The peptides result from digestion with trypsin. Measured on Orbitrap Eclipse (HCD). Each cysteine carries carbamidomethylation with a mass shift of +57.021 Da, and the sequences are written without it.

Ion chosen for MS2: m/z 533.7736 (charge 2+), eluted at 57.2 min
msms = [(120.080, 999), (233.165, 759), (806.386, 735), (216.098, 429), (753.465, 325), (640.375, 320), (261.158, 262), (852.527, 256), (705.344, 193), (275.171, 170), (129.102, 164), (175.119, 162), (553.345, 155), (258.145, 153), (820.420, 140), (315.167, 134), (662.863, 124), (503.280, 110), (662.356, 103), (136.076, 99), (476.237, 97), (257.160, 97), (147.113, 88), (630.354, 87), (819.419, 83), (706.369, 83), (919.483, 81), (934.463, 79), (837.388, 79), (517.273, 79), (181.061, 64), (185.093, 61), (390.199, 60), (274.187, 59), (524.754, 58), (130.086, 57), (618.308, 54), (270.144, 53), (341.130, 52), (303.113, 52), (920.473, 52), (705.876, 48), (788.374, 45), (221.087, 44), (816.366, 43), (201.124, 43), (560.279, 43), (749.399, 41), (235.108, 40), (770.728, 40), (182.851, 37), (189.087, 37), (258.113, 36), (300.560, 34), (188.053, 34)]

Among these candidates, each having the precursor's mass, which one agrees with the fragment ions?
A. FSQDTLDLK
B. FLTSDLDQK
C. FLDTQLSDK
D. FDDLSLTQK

Answer: B, FLTSDLDQK. b and y ions with a match: 3 for A, 9 for B, 4 for C and 3 for D.

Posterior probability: 99%
Fragment annotation: imm(F) 120.080, y1-18 129.102, y1-17 130.086, y1 147.113, int(TS) 189.087, a2 233.165, y2-18 257.160, y2-17 258.145, b2 261.158, y2 275.171, y3 390.199, y4 503.280, y5 618.308, y6 705.344, y7-18 788.374, y7 806.386, y8 919.483
Probably co-isolated: SQVISPPLAR, 2+, precursor 534.31. Ions: y1 175.119, b2 216.098, b3 315.167, y5 553.345, y6 640.375, y7 753.465, y8 852.527